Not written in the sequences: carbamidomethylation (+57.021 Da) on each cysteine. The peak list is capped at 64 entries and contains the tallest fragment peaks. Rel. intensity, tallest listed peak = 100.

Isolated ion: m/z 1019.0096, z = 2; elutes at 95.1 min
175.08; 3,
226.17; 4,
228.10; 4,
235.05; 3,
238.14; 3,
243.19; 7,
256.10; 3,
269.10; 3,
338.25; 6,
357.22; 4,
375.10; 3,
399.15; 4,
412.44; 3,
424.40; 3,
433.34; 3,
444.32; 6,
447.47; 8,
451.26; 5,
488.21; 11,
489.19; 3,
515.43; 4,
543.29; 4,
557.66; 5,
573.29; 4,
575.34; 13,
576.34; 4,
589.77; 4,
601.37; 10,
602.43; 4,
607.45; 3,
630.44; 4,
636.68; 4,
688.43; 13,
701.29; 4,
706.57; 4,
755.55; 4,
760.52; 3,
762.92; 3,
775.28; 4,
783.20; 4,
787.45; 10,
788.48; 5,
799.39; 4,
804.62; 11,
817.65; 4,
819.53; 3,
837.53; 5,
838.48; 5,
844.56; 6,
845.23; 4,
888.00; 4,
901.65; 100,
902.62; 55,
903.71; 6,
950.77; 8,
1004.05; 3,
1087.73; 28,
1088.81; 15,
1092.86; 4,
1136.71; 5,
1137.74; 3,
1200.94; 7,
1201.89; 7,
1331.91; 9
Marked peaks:
| m/z | ion |
|---|---|
| 175.08 | y1 |
| 338.25 | y2 |
| 451.26 | y3 |
| 636.68 | y5 |
| 804.62 | y7 |
| 901.65 | y8 |
| 1087.73 | y9 |
| 1200.94 | y10 |
| 1331.91 | y11 |
| 760.52 | y13++ |
| 844.56 | y15++ |
| 447.47 | b4 |
| 575.34 | b6 |
| 706.57 | b7 |
| 837.53 | b8 |
| 950.77 | b9 |
| 1136.71 | b10 |
| 433.34 | y3-H2O |
| 688.43 | b7-H2O |
| 819.53 | b8-H2O |
| 576.34 | b6 isotope |
| 902.62 | y8 isotope |
| 1088.81 | y9 isotope |
| 1137.74 | b10 isotope |
Match: VYSPAGMMIWPPANAIYR 99%
Calculated monoisotopic mass: 2036.0012 Da; Precursor error: +1.7 ppm; Matched intensity: 63%; Precursor neutral mass: 2036.005 Da; Residues the ladder does not order: V1-S3, P12-A13, N14-A15

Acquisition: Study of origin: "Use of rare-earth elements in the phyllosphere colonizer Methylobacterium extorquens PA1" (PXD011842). Sample organism: Methylorubrum extorquens PA1. The sample: strain: PA1; material: bacterial cells. The proteins had been digested by trypsin. MS2 spectra: HCD, acquired on Orbitrap Fusion. Fragments were measured at unit resolution, so match them within 0.5 m/z.